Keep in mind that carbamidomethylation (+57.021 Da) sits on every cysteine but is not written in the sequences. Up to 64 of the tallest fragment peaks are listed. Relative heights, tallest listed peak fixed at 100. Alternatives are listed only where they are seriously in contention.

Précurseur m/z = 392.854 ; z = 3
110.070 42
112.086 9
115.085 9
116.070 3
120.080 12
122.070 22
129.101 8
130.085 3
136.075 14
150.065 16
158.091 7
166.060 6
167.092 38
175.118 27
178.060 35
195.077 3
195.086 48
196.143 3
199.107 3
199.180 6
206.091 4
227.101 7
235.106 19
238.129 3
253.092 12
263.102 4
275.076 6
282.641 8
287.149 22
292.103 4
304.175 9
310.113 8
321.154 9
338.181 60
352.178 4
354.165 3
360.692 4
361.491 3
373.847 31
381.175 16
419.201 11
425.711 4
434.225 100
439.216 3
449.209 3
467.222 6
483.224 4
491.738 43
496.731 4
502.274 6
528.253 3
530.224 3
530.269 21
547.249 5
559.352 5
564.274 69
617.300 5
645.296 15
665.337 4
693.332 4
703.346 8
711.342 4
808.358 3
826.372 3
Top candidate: GHDFRPEYR (secure, 99%)
Mods: none | Calculated mass: 1175.5472 Da | Backbone bonds with an ion: 8 of 8 | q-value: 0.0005 | Residues whose order the peaks leave open: none
Fragment ions: 175.118 y1, 338.181 y2, 467.222 y3, 564.274 y4, 282.641 y4^2, 360.692 y5^2, 434.225 y6^2, 491.738 y7^2, 373.847 y8^3, 195.086 b2, 310.113 b3, 158.091 y1-17, 321.154 y2-17, 449.209 y3-18, 547.249 y4-17, 703.346 y5-17, 352.178 y5-17^2, 425.711 y6-17^2, 483.224 y7-17^2, 292.103 b3-18, 167.092 a2, 199.107 internal PE-28, 227.101 internal PE, 235.106 internal DF-28, 253.092 internal HD, 263.102 internal DF, 304.175 internal FR, 419.201 internal DFR, 530.269 internal FRPE, 110.070 imm(H), 112.086 imm(R-17), 120.080 imm(F), 136.075 imm(Y)

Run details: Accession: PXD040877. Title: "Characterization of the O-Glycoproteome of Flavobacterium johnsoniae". The sample was prepared from Flavobacterium johnsoniae UW101. The sample: strain: UW101; material: soluble fraction; extract: SDS-PAGE gel bands, trypsin digest. Proteins were cut into peptides with trypsin. MS/MS acquired on Orbitrap Fusion Lumos.